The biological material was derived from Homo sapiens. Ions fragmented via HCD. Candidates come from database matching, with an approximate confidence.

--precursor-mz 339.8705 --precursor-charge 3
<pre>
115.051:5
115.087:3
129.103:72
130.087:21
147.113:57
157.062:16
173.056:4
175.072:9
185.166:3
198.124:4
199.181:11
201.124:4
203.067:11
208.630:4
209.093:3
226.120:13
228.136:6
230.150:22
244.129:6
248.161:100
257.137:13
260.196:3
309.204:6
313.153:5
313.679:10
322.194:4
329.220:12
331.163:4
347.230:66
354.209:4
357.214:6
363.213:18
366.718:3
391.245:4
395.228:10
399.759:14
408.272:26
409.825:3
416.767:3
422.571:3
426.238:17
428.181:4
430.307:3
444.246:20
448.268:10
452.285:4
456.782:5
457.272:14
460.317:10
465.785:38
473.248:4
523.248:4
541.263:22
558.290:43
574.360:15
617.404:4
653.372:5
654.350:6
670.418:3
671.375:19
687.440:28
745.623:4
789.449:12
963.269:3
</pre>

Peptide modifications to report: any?
Nope.

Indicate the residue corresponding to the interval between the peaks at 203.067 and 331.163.
Subtraction gives 128.096, which matches the residue mass of lysine (K) (128.095).

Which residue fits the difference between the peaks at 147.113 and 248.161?
Observed difference: 101.048. Matching residue: threonine (T). Residue mass: 101.048.

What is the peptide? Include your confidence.
SDKLNLVTK
P(correct): 99%

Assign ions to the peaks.
  129.103 y(1)-18
  130.087 y(1)-17
  147.113 y(1)
  175.072 a(2)
  201.124 internal VT
  203.067 b(2)
  228.136 internal LN
  230.150 y(2)-18
  244.129 internal DK
  248.161 y(2)
  313.153 b(3)-18
  329.220 y(3)-18
  331.163 b(3)
  347.230 y(3)
  357.214 internal DKL
  399.759 y(7)-17^2+
  408.272 y(7)^2+
  426.238 b(4)-18
  444.246 b(4)
  456.782 y(8)-18^2+
  457.272 y(8)-17^2+
  460.317 y(4)
  465.785 y(8)^2+
  541.263 b(5)-17
  558.290 b(5)
  574.360 y(5)
  653.372 b(6)-18
  654.350 b(6)-17
  670.418 y(6)-17
  671.375 b(6)
  687.440 y(6)

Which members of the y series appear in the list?
y1, y2, y3, y4, y5, y6, y7 and y8.

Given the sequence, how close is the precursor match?
The calculated m/z comes out at 339.8695, for an error of +3.0 ppm.

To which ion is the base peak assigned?
It is y(2) at m/z 248.161: the last 2 residues (TK), charge 1+.